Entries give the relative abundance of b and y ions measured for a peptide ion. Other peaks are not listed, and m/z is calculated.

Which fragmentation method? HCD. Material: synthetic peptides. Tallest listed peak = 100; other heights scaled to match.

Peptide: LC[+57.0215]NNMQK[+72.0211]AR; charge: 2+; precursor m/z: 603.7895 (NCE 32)
175.119 | 40 <y1>
246.156 | 26 <y2>
353.189 | 1 <y5^2>
388.165 | 4 <b3>
410.211 | 1 <y6^2>
446.272 | 27 <y3>
502.208 | 1 <b4>
516.734 | 1 <b8^2>
574.331 | 49 <y4>
705.371 | 28 <y5>
761.307 | 1 <b6>
819.414 | 32 <y6>
933.457 | 100 <y7>

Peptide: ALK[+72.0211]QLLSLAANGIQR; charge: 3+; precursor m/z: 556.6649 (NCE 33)
175.119 | 52 <y1>
185.128 | 12 <b2>
303.178 | 13 <y2>
385.245 | 34 <b3>
413.755 | 9 <b7^2>
416.262 | 7 <y3>
473.283 | 32 <y4>
513.303 | 31 <b4>
587.326 | 63 <y5>
626.387 | 55 <b5>
658.363 | 99 <y6>
729.400 | 100 <y7>
739.471 | 10 <b6>
826.503 | 16 <b7>
842.484 | 16 <y8>
929.516 | 42 <y9>

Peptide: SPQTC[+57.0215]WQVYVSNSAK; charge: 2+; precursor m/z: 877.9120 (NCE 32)
147.113 | 68 <y1>
185.092 | 25 <b2>
218.150 | 9 <y2>
305.182 | 29 <y3>
313.151 | 33 <b3>
414.198 | 54 <b4>
419.225 | 29 <y4>
506.257 | 100 <y5>
605.325 | 37 <y6>
760.308 | 20 <b6>
768.389 | 56 <y7>
785.870 | 11 <y13^2>
834.396 | 11 <y14^2>
867.457 | 39 <y8>
888.367 | 19 <b7>
987.435 | 7 <b8>
995.516 | 5 <y9>
1181.595 | 19 <y10>
1249.567 | 8 <b10>
1336.599 | 4 <b11>
1341.626 | 75 <y11>
1442.673 | 25 <y12>
1570.732 | 17 <y13>

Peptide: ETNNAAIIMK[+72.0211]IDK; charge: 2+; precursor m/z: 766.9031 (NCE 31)
147.113 | 57 <y1>
231.098 | 12 <b2>
262.140 | 30 <y2>
375.224 | 33 <y3>
410.236 | 8 <y6^2>
459.183 | 20 <b4>
502.296 | 3 <y8^2>
530.221 | 18 <b5>
575.340 | 32 <y4>
601.258 | 5 <b6>
702.382 | 4 <y12^2>
706.380 | 81 <y5>
819.464 | 72 <y6>
827.426 | 3 <b8>
932.549 | 56 <y7>
1003.586 | 100 <y8>
1074.623 | 19 <y9>
1188.666 | 12 <y10>

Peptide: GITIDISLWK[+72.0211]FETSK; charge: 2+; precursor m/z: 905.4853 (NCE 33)
147.113 | 36 <y1>
171.113 | 52 <b2>
234.145 | 35 <y2>
272.160 | 100 <b3>
335.193 | 42 <y3>
385.245 | 7 <b4>
464.235 | 11 <y4>
500.271 | 24 <b5>
611.304 | 17 <y5>
700.388 | 11 <b7>
820.432 | 6 <y13^2>

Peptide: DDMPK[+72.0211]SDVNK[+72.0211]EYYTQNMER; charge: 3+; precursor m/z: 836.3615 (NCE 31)
175.119 | 62 <y1>
231.061 | 39 <b2>
304.162 | 13 <y2>
362.102 | 14 <b3>
389.679 | 3 <y6^2>
435.202 | 3 <y3>
459.154 | 5 <b4>
549.245 | 33 <y4>
552.743 | 24 <y8^2>
659.271 | 29 <b5>
677.304 | 18 <y5>
717.322 | 13 <y10^2>
778.351 | 100 <y6>
861.329 | 1 <b7>
941.415 | 74 <y7>
960.398 | 6 <b8>
1073.491 | 6 <y16^2>
1104.478 | 78 <y8>
1196.525 | 2 <y18^2>
1233.521 | 22 <y9>
1274.557 | 12 <b10>
1403.599 | 19 <b11>
1433.637 | 1 <y10>
1547.679 | 10 <y11>
1848.807 | 3 <y14>

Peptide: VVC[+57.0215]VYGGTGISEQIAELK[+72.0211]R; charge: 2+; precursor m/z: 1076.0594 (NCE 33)
175.119 | 20 <y1>
199.144 | 19 <b2>
375.235 | 12 <y2>
488.319 | 22 <y3>
617.362 | 17 <y4>
678.328 | 2 <b6>
688.399 | 30 <y5>
735.349 | 2 <b7>
801.483 | 16 <y6>
893.419 | 2 <b9>
929.541 | 17 <y7>
1058.584 | 18 <y8>
1145.616 | 76 <y9>
1258.700 | 17 <y10>
1315.722 | 52 <y11>
1416.769 | 25 <y12>
1473.791 | 34 <y13>
1530.812 | 100 <y14>
1534.757 | 2 <b15>
1693.875 | 76 <y15>
1792.944 | 14 <y16>

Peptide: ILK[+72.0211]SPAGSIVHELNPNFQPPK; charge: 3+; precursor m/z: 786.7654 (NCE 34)
147.113 | 10 <y1>
171.113 | 1 <y3^2>
227.175 | 9 <b2>
244.166 | 24 <y2>
341.218 | 100 <y3>
427.292 | 22 <b3>
469.277 | 3 <y4>
514.324 | 3 <b4>
592.309 | 1 <y10^2>
616.345 | 3 <y5>
660.838 | 4 <y11^2>
710.373 | 2 <y12^2>
810.431 | 2 <y14^2>
827.441 | 15 <y7>
838.941 | 3 <y15^2>
874.460 | 2 <y16^2>
922.986 | 21 <y17^2>
941.484 | 7 <y8>
966.502 | 12 <y18^2>
1054.568 | 7 <y9>
1058.065 | 2 <b19^2>
1066.560 | 5 <y19^2>
1183.611 | 9 <y10>
1320.670 | 15 <y11>
1419.738 | 7 <y12>
1532.822 | 2 <y13>
1676.875 | 1 <y15>
1747.913 | 1 <y16>

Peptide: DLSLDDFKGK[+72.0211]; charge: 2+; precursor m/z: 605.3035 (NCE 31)
219.134 | 1 <y1>
229.118 | 97 <b2>
276.155 | 2 <y2>
316.150 | 40 <b3>
404.250 | 34 <y3>
429.234 | 4 <b4>
447.732 | 3 <y7^2>
544.261 | 2 <b5>
551.319 | 51 <y4>
659.288 | 1 <b6>
666.346 | 38 <y5>
781.373 | 98 <y6>
894.457 | 45 <y7>
981.489 | 100 <y8>
991.473 | 4 <b9>
1094.573 | 1 <y9>